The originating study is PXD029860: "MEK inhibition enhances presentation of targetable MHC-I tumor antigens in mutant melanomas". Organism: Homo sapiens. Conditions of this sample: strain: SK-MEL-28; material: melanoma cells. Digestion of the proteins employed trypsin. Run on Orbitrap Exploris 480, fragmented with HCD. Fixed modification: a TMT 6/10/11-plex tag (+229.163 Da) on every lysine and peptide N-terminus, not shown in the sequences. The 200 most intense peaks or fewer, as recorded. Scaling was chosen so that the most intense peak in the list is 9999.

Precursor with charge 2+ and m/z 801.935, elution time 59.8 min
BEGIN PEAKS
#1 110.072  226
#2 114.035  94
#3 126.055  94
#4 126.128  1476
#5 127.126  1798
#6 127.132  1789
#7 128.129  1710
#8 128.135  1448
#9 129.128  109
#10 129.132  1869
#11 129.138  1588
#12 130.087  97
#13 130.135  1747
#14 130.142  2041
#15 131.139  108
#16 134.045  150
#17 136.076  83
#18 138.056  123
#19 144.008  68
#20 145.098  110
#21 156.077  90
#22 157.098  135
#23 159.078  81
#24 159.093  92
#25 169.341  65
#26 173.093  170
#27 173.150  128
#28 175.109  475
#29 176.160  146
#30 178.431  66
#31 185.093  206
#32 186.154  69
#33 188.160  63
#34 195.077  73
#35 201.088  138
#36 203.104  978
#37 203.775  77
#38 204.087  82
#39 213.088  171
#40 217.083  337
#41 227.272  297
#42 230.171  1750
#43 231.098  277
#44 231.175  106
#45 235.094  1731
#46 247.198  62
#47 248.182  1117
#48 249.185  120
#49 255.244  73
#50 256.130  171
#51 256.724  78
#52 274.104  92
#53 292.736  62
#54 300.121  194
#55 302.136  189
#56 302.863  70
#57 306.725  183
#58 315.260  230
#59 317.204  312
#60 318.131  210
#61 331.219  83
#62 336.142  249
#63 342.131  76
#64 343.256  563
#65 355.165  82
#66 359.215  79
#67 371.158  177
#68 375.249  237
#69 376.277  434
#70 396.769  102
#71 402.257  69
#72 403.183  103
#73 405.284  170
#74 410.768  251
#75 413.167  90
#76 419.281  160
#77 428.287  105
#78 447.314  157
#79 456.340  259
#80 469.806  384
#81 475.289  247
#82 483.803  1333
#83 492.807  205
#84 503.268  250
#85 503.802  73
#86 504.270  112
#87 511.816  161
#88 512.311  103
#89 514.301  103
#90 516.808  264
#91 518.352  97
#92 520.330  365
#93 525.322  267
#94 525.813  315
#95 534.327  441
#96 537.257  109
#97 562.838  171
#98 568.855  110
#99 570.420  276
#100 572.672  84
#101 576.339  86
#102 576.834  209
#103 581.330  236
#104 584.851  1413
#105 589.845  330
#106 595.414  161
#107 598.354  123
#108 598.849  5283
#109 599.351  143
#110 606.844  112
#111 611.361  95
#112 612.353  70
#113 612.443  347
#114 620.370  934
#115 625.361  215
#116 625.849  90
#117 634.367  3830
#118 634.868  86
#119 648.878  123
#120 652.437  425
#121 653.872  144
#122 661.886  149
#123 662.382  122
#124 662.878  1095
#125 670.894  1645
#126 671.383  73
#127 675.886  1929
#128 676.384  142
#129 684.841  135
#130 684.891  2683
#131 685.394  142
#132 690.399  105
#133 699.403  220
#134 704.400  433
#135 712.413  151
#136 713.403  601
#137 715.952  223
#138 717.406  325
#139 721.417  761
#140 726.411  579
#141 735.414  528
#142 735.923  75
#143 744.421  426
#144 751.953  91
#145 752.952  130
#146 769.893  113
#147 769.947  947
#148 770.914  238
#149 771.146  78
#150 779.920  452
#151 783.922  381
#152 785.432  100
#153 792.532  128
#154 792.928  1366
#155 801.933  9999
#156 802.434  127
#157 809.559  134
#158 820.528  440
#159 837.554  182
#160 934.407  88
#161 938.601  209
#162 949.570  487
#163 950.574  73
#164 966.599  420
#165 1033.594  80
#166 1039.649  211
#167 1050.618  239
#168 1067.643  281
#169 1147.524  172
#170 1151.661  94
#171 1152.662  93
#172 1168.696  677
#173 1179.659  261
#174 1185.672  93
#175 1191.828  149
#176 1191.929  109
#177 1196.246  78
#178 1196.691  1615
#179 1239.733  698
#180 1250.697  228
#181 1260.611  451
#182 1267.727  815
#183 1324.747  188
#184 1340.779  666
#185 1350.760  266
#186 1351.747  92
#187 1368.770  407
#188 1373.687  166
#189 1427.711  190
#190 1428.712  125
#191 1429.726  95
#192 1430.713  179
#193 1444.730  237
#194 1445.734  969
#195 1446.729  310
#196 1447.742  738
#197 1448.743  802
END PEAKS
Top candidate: LIRGPAETEATTD
Match confidence: 99%
Elemental formula: C65[13C]4H116N17[15N]O25
From protein: Twinfilin-1 (TWF1, Q12792)
Order not fixed by the main ion series: P5-A6
What each peak is: prec++ (801.933) | b9++ (598.849) | b10++ (634.367) | b11++ (684.891) | reporter (130.142) | b11-H2O++ (675.886) | reporter (129.132) | reporter (127.126) | reporter (127.132) | intact tag (230.171) | reporter (130.135) | y2 (235.094) | reporter (128.129) | b9 (1196.691) | reporter (129.138) | reporter (126.128) | reporter (128.135) | prec-H2O++ (792.928) | b7++ (483.803) | int(TT) (203.104) | b10 (1267.727) | a10 (1239.733) | a9 (1168.696) | a11 (1340.779) | b12-H2O++ (726.411) | b1 (343.256) | b12++ (735.414) | b7-NH3 (949.570) | int(TT-CO) (175.109) | y12 (1260.611) | b8++ (534.327) | b6-NH3 (820.528) | b4-NH3 (652.437) | b7 (966.599) | b11 (1368.770) | b3 (612.443) | y2-H2O (217.083) | b9-H2O++ (589.845) | b8-NH3++ (525.813) | b8 (1067.643) | int(ET) (231.098) | b8-H2O++ (525.322) | b11-H2O (1350.760) | b9-NH3 (1179.659) | b2 (456.340) | b6-NH3++ (410.768) | y3 (336.142) | b7-NH3++ (475.289) | b8-NH3 (1050.618) | a1 (315.260) | b10-NH3 (1250.697) | b10-H2O++ (625.361) | a8 (1039.649) | y3-H2O (318.131) | a7 (938.601) | int(TT-H2O) (185.093) | int(AET) (302.136) | b6 (837.554) | y11 (1147.524) | int(ET-H2O) (213.088) | int(AT) (173.093) | b3-NH3 (595.414) | b6++ (419.281) | y1 (134.045) | b9++ isotope (599.351) | b11++ isotope (685.394) | b11-H2O++ isotope (676.384) | int(AE) (201.088) | a6 (809.559) | prec++ isotope (802.434) | int(AT-CO) (145.098) | reporter (129.128) | reporter (131.139) | intact tag isotope (231.175) | int(TEAT) (403.183) | b11-NH3 (1351.747) | b10-NH3++ (625.849) | y9 (934.407) | b10++ isotope (634.868) | int(GPAE) (355.165) | b7-NH3 isotope (950.574)